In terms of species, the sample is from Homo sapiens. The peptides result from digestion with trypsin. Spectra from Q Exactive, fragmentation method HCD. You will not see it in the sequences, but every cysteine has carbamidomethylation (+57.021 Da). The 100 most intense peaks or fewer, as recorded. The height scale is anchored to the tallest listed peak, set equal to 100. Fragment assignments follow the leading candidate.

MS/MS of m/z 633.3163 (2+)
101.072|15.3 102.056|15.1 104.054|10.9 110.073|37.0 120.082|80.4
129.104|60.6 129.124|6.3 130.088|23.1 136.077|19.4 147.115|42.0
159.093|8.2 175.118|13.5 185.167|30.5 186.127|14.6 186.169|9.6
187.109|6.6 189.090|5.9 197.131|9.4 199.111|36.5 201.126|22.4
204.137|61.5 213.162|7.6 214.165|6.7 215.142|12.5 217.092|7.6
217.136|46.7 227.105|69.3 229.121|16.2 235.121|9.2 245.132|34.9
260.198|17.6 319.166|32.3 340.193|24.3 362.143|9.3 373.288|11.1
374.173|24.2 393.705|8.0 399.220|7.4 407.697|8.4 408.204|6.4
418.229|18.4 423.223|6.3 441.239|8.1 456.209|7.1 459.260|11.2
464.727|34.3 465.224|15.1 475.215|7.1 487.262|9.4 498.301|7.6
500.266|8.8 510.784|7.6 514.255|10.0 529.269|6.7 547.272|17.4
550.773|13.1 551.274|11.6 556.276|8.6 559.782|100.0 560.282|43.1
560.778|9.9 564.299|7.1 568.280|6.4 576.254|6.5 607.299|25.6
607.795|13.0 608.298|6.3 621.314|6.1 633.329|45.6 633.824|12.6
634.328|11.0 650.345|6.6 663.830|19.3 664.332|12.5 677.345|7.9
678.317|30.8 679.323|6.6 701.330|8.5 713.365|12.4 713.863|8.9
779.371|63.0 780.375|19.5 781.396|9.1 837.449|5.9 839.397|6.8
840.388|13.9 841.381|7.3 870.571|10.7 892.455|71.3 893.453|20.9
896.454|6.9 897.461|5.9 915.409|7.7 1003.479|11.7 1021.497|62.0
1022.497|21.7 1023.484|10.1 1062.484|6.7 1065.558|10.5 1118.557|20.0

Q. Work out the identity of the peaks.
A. 147.115: y1, 204.137: y2, 319.166: y3, 418.229: y4, 547.272: y5, 678.317: y6, 779.371: y7, 892.455: y8, 1021.497: y9, 1118.557: y10, 559.782: y10^2+, 245.132: b2, 374.173: b3, 487.262: b4, 1062.484: b9, 129.104: y1-18, 130.088: y1-17, 186.127: y2-18, 187.109: y2-17, 529.269: y5-18, 1003.479: y9-18, 550.773: y10-18^2+, 701.330: b6-18, 217.136: a2, 197.131: int(LT-18), 199.111: int(PE-28), 201.126: int(EV-28), 215.142: int(LT), 227.105: int(PE), 229.121: int(EV), 340.193: int(PEL), 362.143: int(TME), 441.239: int(PELT), 102.056: imm(E), 104.054: imm(M), 120.082: imm(F), 551.274: y10-18^2+ M+1, 560.282: y10^2+ M+1, 679.323: y6 M+1, 780.375: y7 M+1, 893.453: y8 M+1, 1022.497: y9 M+1

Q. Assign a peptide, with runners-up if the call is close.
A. FPELTMEVDGK
Confidence: 99%